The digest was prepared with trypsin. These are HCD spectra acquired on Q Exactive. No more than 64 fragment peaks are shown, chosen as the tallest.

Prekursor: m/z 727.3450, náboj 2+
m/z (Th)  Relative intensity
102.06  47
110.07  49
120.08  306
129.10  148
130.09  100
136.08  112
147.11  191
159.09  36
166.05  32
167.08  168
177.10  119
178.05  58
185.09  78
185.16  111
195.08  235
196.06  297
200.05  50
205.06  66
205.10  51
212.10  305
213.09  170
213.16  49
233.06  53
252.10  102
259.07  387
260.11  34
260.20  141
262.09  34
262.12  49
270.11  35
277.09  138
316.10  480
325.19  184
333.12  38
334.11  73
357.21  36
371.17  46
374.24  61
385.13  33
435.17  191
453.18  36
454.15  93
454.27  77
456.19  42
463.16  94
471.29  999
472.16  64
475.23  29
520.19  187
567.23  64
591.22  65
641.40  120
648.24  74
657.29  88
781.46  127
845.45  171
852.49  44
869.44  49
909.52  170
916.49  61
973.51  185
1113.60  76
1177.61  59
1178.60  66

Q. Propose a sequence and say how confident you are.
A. EM[Oxidation]GFGAGM[Oxidation]GLPNIK
Confidence: 0.99

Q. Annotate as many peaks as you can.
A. 102.06 is a1 | 120.08 is F immonium | 129.10 is y1-H2O | 130.09 is y1-NH3 | 147.11 is y1 | 177.10 is int. GF-CO | 205.06 is int. M[Oxidation]G | 205.10 is int. GF | 212.10 is int. PN | 213.09 is b2-CH4SO | 259.07 is b2-H2O | 260.20 is y2 | 262.09 is int. GM[Oxidation]G | 262.12 is int. GFG | 270.11 is b3-CH4SO | 277.09 is b2 | 316.10 is b3-H2O | 325.19 is int. LPN | 333.12 is int. GAGM[Oxidation] | 334.11 is b3 | 357.21 is y3-NH3 | 374.24 is y3 | 454.27 is y4-NH3 | 463.16 is b4-H2O | 471.29 is y4 | 520.19 is b5-H2O | 591.22 is b6-H2O | 641.40 is y6 | 648.24 is b7-H2O | 781.46 is y8-CH4SO | 845.45 is y8 | 852.49 is y9-CH4SO | 909.52 is y10-CH4SO | 916.49 is y9 | 973.51 is y10 | 1113.60 is y12-CH4SO | 1177.61 is y12 | 1178.60 is y12 iso1

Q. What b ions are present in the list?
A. b2 and b3.

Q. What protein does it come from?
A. Anti-sigma regulatory factor (Ser/Thr protein kinase) (rsbW, B5Y6Z6, Coprothermobacter proteolyticus), residues 108 to 121; it is shared, with other genes numbering 1.

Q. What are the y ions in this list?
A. y1, y2, y3, y4, y6, y8, y9, y10 and y12.

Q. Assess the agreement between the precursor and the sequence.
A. m/z calculated: 727.3443. Resulting error: +0.9 ppm.